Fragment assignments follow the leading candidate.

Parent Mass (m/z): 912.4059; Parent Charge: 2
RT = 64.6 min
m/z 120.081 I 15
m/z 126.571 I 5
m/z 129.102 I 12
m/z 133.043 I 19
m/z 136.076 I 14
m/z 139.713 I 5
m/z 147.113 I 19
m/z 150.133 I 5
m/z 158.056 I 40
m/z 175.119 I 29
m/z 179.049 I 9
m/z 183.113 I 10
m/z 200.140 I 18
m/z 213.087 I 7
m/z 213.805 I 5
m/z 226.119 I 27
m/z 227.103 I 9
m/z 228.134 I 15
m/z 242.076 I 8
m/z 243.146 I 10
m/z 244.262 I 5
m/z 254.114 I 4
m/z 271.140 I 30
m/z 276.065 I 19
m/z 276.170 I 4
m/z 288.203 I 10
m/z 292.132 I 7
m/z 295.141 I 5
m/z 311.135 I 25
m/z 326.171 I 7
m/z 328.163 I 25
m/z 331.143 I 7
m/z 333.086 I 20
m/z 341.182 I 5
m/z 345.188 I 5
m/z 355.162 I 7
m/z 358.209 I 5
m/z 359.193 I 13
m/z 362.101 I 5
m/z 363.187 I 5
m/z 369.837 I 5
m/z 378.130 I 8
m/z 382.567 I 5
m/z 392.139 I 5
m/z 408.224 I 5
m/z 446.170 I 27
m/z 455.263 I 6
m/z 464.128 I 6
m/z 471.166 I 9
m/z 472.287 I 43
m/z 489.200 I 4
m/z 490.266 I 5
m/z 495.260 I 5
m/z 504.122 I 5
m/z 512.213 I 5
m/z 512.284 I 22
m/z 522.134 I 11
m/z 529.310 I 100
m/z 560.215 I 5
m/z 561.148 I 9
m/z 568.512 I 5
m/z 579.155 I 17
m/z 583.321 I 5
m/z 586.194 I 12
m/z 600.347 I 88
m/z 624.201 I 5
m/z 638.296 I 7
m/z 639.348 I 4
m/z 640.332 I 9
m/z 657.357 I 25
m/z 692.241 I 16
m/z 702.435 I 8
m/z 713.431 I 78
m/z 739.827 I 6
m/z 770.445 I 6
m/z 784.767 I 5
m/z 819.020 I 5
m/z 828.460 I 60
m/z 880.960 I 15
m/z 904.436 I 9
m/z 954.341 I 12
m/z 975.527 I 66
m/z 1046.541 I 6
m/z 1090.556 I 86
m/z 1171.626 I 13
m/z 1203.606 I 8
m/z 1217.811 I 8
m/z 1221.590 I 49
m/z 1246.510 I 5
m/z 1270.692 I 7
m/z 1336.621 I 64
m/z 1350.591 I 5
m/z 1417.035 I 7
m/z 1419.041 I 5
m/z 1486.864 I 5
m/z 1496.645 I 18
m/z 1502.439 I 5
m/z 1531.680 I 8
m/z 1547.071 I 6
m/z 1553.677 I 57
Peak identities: 175.119 = y1 +R | 288.203 = y2 +I | 472.287 = y4 +PS | 529.310 = y5 +G | 600.347 = y6 +A | 713.431 = y7 +I | 828.460 = y8 +D | 975.527 = y9 +F | 1090.556 = y10 +D | 1221.590 = y11 +M | 1336.621 = y12 +D | 1496.645 = y13 +C(cam) | 1553.677 = y14 +G | 158.056 = b1 +(carb)-N | 271.140 = b2 +L | 328.163 = b3 +G | 358.209 = y3-NH3 | 455.263 = y4-NH3 | 512.284 = y5-NH3 | 583.321 = y6-NH3 | 739.827 = y13-H2O++ | 254.114 = b2-NH3 | 311.135 = b3-NH3 | 471.166 = b4-NH3 | 586.194 = b5-NH3 | 243.146 = a2 | 226.119 = int AGP | 276.065 = int C(cam)D | 331.143 = int LGC(cam) | 333.086 = int GC(cam)D | 362.101 = int DMD | 378.130 = int DFD | 446.170 = int LGC(cam)D | 464.128 = int GC(cam)DM | 522.134 = int C(cam)DMD | 120.081 = imm. F | 133.043 = imm. C(cam)
Peptide matches:
1) (carb)-NLGC(cam)DMDFDIAGPSIR (prob. 99%)
Elemental formula: C75H118N22O27S2 | Bond coverage: 14 of 15

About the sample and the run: The sample was taken from Homo sapiens. Experimental condition: clinical group: histologically normal; time: adult; material: monocytes; extract: basic reversed-phase peptide fractionation; method: basic reversed-phase fractionation, LTQ Orbitrap Elite; fraction: 08. Which fragmentation method? HCD.